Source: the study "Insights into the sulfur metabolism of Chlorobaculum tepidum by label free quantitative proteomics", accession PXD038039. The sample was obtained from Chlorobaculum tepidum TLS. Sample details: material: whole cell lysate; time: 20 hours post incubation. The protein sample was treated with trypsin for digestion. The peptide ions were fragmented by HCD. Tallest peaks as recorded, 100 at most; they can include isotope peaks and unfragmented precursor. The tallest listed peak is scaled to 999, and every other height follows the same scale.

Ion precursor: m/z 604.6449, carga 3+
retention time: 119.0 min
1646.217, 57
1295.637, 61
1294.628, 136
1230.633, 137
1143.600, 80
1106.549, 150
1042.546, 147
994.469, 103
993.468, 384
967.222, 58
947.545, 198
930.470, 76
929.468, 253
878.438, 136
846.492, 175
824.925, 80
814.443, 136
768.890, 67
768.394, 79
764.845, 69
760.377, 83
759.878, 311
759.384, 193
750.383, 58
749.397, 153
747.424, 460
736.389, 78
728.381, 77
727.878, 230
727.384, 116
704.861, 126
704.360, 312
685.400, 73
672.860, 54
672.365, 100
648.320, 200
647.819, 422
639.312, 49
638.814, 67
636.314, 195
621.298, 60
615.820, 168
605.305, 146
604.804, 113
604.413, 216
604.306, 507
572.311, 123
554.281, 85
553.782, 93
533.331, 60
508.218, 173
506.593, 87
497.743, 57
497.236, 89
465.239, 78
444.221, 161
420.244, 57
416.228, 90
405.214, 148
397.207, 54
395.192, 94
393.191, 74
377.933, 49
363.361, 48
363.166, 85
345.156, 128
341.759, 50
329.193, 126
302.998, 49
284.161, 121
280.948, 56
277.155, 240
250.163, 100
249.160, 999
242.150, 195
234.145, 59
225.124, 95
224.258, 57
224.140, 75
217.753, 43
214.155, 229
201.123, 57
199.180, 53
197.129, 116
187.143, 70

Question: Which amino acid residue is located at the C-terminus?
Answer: Arginine, written R.

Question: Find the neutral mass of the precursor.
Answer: 1810.913 Da, i.e. (m/z − 1.00728) × 3.

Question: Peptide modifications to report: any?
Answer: Yes, it bears oxidation on M13.

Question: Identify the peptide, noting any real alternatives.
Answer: YLQLSTIDELKDM[+15.9949]AR
Confidence: 0.99
Runners-up: none

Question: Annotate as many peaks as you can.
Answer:
  201.123 int. LS
  214.155 int. LQ-CO
  242.150 int. LQ
  249.160 a2
  250.163 a2 M+1
  277.155 b2
  329.193 y3-CH4SO
  393.191 y3
  405.214 b3
  444.221 y4-CH4SO
  465.239 y8-CH4SO++
  497.236 y8++
  508.218 y4
  553.782 y9++
  554.281 y9++ M+1
  572.311 y5-CH4SO
  615.820 y11-CH4SO++
  636.314 y5
  638.814 y11-H2O++
  639.312 y11-H2O++ M+1
  647.819 y11++
  648.320 y11++ M+1
  672.365 y12-CH4SO++
  672.860 y12-CH4SO++ M+1
  685.400 y6-CH4SO
  704.360 y12++
  704.861 y12++ M+1
  736.389 y13-CH4SO++
  749.397 y6
  759.384 y13-H2O++
  759.878 y13-NH3++
  760.377 y13-NH3++ M+1
  768.394 y13++
  768.890 y13++ M+1
  814.443 y7-CH4SO
  824.925 y14++
  878.438 y7
  929.468 y8-CH4SO
  930.470 y8-CH4SO M+1
  993.468 y8
  994.469 y8 M+1
  1042.546 y9-CH4SO
  1106.549 y9
  1143.600 y10-CH4SO
  1230.633 y11-CH4SO
  1294.628 y11
  1295.637 y11 M+1